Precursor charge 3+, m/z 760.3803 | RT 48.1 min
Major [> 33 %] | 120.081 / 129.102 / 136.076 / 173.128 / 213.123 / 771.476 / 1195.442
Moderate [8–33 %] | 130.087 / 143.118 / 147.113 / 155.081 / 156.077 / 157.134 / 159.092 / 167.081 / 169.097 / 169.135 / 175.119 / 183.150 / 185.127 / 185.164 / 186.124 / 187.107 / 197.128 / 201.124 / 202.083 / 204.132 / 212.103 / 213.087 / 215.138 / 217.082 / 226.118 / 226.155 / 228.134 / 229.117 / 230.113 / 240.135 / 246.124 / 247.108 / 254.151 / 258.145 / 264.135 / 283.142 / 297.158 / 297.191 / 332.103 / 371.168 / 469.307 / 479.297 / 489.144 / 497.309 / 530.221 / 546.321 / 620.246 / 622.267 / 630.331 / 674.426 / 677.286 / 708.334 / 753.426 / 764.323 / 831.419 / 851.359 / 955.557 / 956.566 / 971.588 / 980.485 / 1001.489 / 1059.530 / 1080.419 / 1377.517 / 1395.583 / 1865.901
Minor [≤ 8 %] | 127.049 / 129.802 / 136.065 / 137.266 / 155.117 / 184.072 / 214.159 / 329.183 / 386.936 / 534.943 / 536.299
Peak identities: 147.113 -> y1 +K | 546.321 -> y5 | 674.426 -> y6 +K | 771.476 -> y7 +P | 971.588 -> y9 +SL | 530.221 -> b4 | 677.286 -> b5 +F | 764.323 -> b6 +S | 851.359 -> b7 +S | 1080.419 -> b9 +ND | 1195.442 -> b10 +D | 1395.583 -> b12 +LS | 129.102 -> y1-H2O | 130.087 -> y1-NH3 | 258.145 -> y2-NH3 | 217.082 -> a2 | 297.191 -> internal PKA | 329.183 -> internal TVQ | 497.309 -> internal PKATV | 120.081 -> imm. F
Peptide call: [Acetyl]-SDREFSSNDDLSLPKATVQK
Chance of being right: 0.99
Modified residues: acetylation on the N-terminus
Formula: C96H155N27O37
Theoretical neutral mass: 2278.1077 Da
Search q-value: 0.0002
Precursor neutral mass: 2278.119 Da

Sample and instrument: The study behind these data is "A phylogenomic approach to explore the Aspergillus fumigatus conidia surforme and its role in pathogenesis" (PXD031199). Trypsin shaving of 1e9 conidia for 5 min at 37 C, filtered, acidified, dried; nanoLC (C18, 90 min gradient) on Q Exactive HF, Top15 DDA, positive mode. Recorded for this sample: material: conidial surface peptides (trypsin shaving); medium: potato dextrose agar. Digestion: trypsin. Measurements were performed with Q Exactive HF as the instrument.